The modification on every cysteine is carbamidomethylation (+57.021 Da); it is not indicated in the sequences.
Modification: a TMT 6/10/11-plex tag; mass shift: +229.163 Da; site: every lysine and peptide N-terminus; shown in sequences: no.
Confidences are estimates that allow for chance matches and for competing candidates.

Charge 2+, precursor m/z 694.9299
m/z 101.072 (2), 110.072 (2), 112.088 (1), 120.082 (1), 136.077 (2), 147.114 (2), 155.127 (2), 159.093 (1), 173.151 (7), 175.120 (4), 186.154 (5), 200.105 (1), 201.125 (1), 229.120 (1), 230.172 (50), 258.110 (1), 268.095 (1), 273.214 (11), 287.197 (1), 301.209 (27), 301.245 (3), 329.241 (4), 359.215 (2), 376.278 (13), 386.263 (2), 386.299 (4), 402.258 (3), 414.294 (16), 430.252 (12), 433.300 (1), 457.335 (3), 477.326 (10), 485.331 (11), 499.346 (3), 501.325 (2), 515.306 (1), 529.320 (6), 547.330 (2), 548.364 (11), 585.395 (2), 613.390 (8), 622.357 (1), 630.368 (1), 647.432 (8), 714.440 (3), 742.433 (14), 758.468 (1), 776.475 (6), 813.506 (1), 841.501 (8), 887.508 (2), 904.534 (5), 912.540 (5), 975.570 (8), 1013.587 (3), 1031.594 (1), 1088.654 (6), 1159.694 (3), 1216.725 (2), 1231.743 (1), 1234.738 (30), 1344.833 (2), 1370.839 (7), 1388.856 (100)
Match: ALAQEVATK
Confidence: 0.99
PTMs: only the fixed ones; Formula: C56[13C]8H111N13[15N]2O18; Precursor mass error: +0.9 ppm; Bond coverage: 8 of 8; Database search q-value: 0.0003; Taxon: Cupriavidus necator; Neutral mass: 1387.845 Da
Ion assignments:
101.07,Imm-Q
230.17,whole tag
273.21,a1
301.21,b1
376.28,y1
386.30,a2
414.29,b2
457.34,a3
477.33,y2
485.33,b3
548.36,y3
585.40,a4
613.39,b4
647.43,y4
714.44,a5
742.43,b5
758.47,y5-H2O
776.48,y5
813.51,a6
841.50,b6
887.51,y6-NH3
904.53,y6
912.54,b7
975.57,y7
1013.59,b8
1088.65,y8
1388.86,prec

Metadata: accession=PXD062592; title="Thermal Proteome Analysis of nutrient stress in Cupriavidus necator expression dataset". Material from Cupriavidus necator H16 was analysed. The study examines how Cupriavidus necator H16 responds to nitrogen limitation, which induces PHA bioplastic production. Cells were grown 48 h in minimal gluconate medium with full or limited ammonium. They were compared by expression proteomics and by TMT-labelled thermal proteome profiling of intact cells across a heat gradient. Experimental condition: strain: H16; material: cells. The proteins underwent trypsin digestion. Tandem mass spectra were obtained on Q Exactive. Where isotope peaks gave a fragment's charge, it was converted to its singly charged m/z.